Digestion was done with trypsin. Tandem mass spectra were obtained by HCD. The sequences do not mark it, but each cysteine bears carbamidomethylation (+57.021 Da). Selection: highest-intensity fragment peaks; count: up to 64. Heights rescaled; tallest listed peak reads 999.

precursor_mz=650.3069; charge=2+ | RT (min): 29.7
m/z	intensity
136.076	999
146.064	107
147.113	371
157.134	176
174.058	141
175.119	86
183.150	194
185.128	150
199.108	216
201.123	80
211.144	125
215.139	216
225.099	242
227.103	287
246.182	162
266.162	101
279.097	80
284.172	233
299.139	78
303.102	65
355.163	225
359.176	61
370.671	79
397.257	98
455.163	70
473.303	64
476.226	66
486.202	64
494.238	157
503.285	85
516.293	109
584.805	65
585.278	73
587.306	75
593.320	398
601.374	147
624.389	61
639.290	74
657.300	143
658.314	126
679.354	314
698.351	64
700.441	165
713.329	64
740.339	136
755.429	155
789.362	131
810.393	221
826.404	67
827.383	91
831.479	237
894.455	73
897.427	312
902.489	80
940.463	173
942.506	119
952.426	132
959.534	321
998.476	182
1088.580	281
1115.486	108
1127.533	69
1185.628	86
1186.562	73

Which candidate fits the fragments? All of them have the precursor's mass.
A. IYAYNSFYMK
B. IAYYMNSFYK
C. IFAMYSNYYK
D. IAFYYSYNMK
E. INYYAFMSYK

Answer: B
Count of matched b and y ions: 3 for A, 6 for B, 3 for C, 4 for D and 1 for E.

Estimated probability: 99%
Peaks accounted for:
ion	m/z
imm(Y)	136.076
y1	147.113
a2	157.134
b2	185.128
y7	952.426
y6	789.362
y5	658.314
y8	1115.486
Probable second peptide in the scan: LPEQMVQNIVK [z=2] - b2 211.144, y2 246.182, b6 698.351, y6 700.441, y7 831.479, b8 940.463, y8 959.534, y9 1088.580, y10 1185.628